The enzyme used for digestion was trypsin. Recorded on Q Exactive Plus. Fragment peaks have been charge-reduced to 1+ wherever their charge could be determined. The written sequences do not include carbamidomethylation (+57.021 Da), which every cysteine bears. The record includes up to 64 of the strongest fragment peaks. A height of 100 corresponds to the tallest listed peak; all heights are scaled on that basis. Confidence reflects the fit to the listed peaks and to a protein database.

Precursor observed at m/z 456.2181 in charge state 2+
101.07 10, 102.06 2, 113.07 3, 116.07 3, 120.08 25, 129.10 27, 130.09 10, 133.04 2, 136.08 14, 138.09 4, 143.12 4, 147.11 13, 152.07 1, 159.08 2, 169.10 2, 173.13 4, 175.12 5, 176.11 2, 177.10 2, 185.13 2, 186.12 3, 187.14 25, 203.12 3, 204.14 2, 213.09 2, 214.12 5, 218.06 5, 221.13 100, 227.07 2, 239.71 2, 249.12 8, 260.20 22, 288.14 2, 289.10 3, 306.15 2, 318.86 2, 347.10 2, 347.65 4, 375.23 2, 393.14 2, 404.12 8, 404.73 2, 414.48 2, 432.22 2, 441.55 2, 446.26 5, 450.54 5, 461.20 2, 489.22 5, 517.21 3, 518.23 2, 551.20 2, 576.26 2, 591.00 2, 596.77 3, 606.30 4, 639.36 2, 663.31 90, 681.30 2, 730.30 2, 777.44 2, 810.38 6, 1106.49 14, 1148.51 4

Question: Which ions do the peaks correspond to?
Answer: 147.11: y1, 260.20: y2, 375.23: y3, 446.26: y4, 606.30: y5, 663.31: y6, 810.38: y7, 249.12: b2, 306.15: b3, 129.10: y1-H2O, 130.09: y1-NH3, 288.14: b3-H2O, 221.13: a2, 218.06: int(GC), 289.10: int(GCA), 347.10: int(CAD), 404.12: int(GCAD), 120.08: F immonium, 133.04: C(cam) immonium

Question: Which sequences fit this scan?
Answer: TFGCADLK (0.99)